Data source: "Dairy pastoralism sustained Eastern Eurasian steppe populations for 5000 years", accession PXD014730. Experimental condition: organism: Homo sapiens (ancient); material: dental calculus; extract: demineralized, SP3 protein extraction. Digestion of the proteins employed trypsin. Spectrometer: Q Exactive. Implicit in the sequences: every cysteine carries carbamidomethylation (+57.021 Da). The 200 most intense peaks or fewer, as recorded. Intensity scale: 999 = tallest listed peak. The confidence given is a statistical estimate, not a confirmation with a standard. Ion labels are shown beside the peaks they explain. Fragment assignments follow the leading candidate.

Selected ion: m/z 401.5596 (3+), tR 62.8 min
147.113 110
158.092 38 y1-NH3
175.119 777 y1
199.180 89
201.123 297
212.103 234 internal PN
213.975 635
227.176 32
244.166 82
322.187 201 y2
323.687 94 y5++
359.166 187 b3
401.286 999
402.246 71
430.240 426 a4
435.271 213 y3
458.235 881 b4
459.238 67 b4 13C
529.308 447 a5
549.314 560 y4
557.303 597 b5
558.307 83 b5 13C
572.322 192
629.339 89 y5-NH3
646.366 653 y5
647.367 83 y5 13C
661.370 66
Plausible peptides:
1. DRSVVPNIFR	0.99
Error: +0.2 ppm
Intensity explained: 69%
Bonds covered: 7 of 9
Observed mass: 1201.657 Da